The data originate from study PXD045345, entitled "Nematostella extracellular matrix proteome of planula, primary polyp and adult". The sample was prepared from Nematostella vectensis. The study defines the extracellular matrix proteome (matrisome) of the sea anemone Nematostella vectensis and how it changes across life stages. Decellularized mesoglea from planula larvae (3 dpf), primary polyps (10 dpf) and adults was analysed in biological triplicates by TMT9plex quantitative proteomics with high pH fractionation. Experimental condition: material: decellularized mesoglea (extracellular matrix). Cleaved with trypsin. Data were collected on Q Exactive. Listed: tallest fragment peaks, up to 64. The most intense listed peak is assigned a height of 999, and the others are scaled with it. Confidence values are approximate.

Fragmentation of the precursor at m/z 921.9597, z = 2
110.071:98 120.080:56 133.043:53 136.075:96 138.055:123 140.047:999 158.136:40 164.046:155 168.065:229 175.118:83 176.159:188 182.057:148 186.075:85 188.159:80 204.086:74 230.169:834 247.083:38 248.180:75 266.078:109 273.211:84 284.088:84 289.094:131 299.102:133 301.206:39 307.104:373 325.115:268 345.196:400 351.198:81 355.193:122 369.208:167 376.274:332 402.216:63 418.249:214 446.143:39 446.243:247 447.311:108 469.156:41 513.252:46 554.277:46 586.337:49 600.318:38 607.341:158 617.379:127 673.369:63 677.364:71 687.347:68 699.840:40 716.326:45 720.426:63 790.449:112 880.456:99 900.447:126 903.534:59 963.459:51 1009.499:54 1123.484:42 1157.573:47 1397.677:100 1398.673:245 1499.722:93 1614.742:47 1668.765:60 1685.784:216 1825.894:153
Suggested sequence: [TMT6plex]-N[Deamidated]TPGSFEC[Carbamidomethyl]LC[Carbamidomethyl]AK[TMT6plex] - 99%
Modifications: a TMT 6/10/11-plex tag on the N-terminus, deamidation on N1, carbamidomethylation on C8, carbamidomethylation on C10 and a TMT 6/10/11-plex tag on K12
Precursor mass error: -0.5 ppm
Backbone bonds with an ion: 10 of 11
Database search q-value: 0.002
Source protein: EGF-like domain-containing protein (NEMVEDRAFT_v1g22881, A7SBY9)
Residues: 188-199
Organism: Nematostella vectensis
Measured neutral mass: 1841.905 Da
Residues the ladder does not order: P3-G4
Annotated peaks:
immonium F	120.080
immonium C(cam)	133.043
intact tag	230.169
b(1)	345.196
y(1)	376.274
a(2)	418.249
b(2)	446.243
y(2)	447.311
b(4)	600.318
y(3)	607.341
b(5)	687.347
y(4)	720.426
y(5)	880.456
b(7)	963.459
y(6)	1009.499
b(8)	1123.484
y(10)	1397.677